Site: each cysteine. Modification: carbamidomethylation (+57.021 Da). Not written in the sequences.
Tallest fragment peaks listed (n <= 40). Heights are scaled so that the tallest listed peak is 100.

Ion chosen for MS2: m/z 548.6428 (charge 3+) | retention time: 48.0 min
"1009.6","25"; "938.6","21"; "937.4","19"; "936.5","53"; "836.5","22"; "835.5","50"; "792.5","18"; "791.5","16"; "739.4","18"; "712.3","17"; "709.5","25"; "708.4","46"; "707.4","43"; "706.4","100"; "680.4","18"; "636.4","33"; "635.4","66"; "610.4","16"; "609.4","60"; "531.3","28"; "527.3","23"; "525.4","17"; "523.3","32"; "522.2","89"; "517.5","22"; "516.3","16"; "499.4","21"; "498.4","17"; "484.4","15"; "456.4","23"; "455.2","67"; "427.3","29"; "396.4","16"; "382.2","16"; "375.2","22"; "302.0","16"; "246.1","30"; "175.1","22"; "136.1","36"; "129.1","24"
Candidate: KVAGVPGVTEALFEAR (confidence 99%)
Elemental formula: C74H122N20O22; Monoisotopic mass: 1642.9043 Da; Intensity explained: 71%; Organism: Arabidopsis thaliana
Matched peaks:
- y1, 175.1
- y2, 246.1
- y3, 375.2
- y4, 522.2
- y6, 706.4
- y7, 835.5
- y8, 936.5
- b5, 455.2
- b7, 609.4
- b8, 708.4
- b10, 938.6
- b11, 1009.6
- b9-H2O, 791.5
- b9-H2O^2, 396.4
- a5, 427.3
- y5 or b13^2, 635.4
- b5+i, 456.4
- y4+i, 523.3
- b7+i, 610.4
- y6+i, 707.4
- b8+i, 709.5
- y7+i, 836.5
- y8+i, 937.4

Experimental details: The sample was taken from Arabidopsis thaliana. Sample details: treatment: CLE45 peptide; material: roots; dose: 20 nM; time: 3 h treatment; extract: anti-GFP immunoprecipitate, gel lane 15-250 kDa. The digest was prepared with trypsin. Tandem mass spectra were obtained on Orbitrap Fusion. Fragment m/z values are accurate only to about 0.5.